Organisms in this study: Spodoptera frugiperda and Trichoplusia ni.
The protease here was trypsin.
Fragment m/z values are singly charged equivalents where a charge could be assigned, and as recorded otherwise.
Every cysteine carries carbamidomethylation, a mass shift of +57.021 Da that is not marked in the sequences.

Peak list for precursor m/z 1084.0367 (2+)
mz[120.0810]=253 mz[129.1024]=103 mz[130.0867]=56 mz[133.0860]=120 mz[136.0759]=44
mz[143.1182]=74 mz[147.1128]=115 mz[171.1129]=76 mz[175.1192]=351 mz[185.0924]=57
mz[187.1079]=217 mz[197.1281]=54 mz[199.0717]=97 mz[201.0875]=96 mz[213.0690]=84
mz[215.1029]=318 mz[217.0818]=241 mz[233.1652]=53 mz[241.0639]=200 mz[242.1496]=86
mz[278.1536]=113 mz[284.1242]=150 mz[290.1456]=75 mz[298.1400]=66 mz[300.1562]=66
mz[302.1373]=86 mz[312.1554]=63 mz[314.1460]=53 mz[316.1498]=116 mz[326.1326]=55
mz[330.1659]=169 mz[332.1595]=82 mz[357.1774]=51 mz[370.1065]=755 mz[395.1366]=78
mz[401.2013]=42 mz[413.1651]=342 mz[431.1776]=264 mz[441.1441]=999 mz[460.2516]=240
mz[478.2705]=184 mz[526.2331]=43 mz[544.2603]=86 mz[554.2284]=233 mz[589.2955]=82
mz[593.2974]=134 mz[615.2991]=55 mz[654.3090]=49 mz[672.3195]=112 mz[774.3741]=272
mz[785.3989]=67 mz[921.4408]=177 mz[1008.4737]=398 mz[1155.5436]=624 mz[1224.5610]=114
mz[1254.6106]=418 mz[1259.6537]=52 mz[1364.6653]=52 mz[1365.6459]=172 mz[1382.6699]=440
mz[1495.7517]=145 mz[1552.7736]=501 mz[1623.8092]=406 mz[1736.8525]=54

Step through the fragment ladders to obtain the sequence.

The precursor has m/z 1084.0367 and charge 2+, which gives a neutral mass of 2166.059 Da.

Here is the y series, read from the C-terminus and starting from water plus a proton (19.018):
y1 175.1192: +156.1014 = R
y2 290.1456: +115.0264 = D
y4 460.2516: +170.1060 = a mass that would fit A + V, or G + L/I
y5 589.2955: +129.0439 = E
y7 774.3741: +185.0786 = a mass that would fit A + N, or G + Q
y8 921.4408: +147.0667 = F
y9 1008.4737: +87.0329 = S
y10 1155.5436: +147.0699 = F
y11 1254.6106: +99.0670 = V
y12 1382.6699: +128.0593 = Q
y13 1495.7517: +113.0818 = L/I
y14 1552.7736: +57.0219 = G
y15 1623.8092: +71.0356 = A
Last y -> MH+ (whole peptide): 543.26 = a gap, left open

Reading the b ions from the N-terminus, with a proton (1.007) as the start:
b2 215.1029: +214.0956 = a mass that would fit D + V
b3 302.1373: +87.0344 = S
b4 431.1776: +129.0403 = E
b5 544.2603: +113.0827 = L/I
b6 615.2991: +71.0388 = A
b7 672.3195: +57.0204 = G
b8 785.3989: +113.0794 = L/I

Partial sequence: [214.0956 Da]SELAGLQVFSF[185.0786 Da]E[170.1060 Da]DR. L = Leu or Ile.

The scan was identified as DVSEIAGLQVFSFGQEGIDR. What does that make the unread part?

214.0956: DV, 214.095 by calculation
185.0786: GQ, 185.080 by calculation
170.1060: GI, 170.106 by calculation
Peptide mass: 2166.059 Da (calculated).

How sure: firm, 99%
Peak identities: imm. F (120.0810); int GL-CO (143.1182); int GL (171.1129); y1 (175.1192); a2 (187.1079); int SE-H2O (199.0717); b2 (215.1029); int SE (217.0818); int LQ (242.1496); b3-H2O (284.1242); y2 (290.1456); int VSE-H2O (298.1400); int EGI (300.1562); b3 (302.1373); int SEI-H2O (312.1554); int VSE (316.1498); int SEI (330.1659); int SEIA (401.2013); b4-H2O (413.1651); b4 (431.1776); y4 (460.2516); b5 (544.2603); y5 (589.2955); b6 (615.2991); b7-H2O (654.3090); b7 (672.3195); y7 (774.3741); b8 (785.3989); y8 (921.4408); y9 (1008.4737); y10 (1155.5436); y11 (1254.6106); y12-H2O (1364.6653); y12-NH3 (1365.6459); y12 (1382.6699); y13 (1495.7517); y14 (1552.7736); y15 (1623.8092)